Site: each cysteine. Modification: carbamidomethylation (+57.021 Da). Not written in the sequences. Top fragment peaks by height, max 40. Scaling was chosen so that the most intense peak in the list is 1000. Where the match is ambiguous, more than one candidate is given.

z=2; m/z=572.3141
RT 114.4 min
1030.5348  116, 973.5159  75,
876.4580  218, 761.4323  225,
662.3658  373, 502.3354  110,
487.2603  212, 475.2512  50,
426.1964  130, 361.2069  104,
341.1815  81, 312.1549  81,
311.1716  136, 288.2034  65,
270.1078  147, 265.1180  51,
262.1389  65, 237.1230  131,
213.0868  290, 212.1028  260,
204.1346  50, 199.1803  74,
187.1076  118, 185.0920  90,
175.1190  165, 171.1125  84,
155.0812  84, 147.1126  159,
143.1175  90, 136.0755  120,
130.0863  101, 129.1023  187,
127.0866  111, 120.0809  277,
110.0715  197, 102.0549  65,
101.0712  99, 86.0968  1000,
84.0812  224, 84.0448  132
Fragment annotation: 175.1190 is y1 +R, 288.2034 is y2 +L, 502.3354 is y4 +TI, 662.3658 is y5 +C, 761.4323 is y6 +V, 876.4580 is y7 +D, 973.5159 is y8 +P, 487.2603 is y8++, 1030.5348 is y9 +G, 171.1125 is b2 +LG, 143.1175 is a2, 127.0866 is internal GP-CO, 155.0812 is internal GP, 185.0920 is internal PD-CO, 213.0868 is internal PD, 270.1078 is internal GPD, 312.1549 is internal PDV, 86.0968 is imm. L/I
Plausible peptides:
#1 LGPDVCTILR (prob. 0.99)
PTMs: only the fixed ones
Calculated monoisotopic mass: 1142.6118 Da
Intensity explained: 56%
Cleavages seen: 8 of 9
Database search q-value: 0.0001
Observed mass: 1142.614 Da
Residues the ladder does not order: T7-I8

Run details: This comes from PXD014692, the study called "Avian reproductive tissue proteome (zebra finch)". The sample was prepared from Taeniopygia guttata. Gonads dounced in RIPA buffer, 150 µg protein run on NuPAGE gel, 4 molecular-weight fractions per sample, in-gel trypsin digestion, StageTip desalting; EASY-nLC 1200 C18 215-min gradient, Q Exactive HF Top20 DDA, MaxQuant LFQ. Sample conditions: run type: fraction series; extract: RIPA buffer protein extract, SDS-PAGE in-gel tryptic digest. Cleavage enzyme: trypsin. Dissociation method: HCD.